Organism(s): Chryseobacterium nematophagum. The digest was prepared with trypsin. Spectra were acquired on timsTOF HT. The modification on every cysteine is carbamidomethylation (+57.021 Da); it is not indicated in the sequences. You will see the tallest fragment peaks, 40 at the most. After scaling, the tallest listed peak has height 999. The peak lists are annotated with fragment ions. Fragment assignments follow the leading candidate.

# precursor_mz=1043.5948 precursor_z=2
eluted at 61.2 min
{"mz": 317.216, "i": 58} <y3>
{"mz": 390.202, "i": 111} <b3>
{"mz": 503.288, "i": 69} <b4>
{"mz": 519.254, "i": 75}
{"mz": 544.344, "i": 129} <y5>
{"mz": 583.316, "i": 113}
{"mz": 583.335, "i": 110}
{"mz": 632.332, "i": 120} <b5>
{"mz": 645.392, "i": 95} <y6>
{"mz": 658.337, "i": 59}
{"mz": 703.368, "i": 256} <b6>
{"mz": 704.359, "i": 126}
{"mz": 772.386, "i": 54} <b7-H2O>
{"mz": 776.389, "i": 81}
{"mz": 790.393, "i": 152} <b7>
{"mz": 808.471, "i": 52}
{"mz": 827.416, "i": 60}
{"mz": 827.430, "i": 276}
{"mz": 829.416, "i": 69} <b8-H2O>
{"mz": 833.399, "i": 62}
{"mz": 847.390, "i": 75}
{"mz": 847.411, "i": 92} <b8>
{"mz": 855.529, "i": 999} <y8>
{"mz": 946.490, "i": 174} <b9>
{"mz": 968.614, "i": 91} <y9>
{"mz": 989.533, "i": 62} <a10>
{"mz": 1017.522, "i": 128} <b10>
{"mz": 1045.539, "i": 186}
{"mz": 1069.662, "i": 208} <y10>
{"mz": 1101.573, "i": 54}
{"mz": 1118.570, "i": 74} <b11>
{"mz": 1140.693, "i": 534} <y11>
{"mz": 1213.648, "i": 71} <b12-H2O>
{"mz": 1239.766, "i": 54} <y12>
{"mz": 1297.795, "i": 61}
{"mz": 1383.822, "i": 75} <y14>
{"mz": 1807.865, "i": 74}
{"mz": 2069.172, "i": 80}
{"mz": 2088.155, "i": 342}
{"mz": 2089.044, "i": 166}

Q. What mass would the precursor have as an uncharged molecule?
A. Multiplying (m/z − 1.00728) by 2 gives a neutral mass of 2085.175 Da.

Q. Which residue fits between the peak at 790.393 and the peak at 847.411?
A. The interval measures 57.018 and matches glycine (G), residue mass 57.021.

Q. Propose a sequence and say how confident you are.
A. IEFIEASGVATLPLTNIGLK
Probability: 99%

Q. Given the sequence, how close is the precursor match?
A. Calculation gives m/z 1043.5934, hence an error of +1.4 ppm.

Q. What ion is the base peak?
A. The peak at m/z 855.529 comes from y8, that is, the last 8 residues (PLTNIGLK), charge 1+.

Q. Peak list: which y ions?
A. y3, y5, y6, y8, y9, y10, y11, y12 and y14.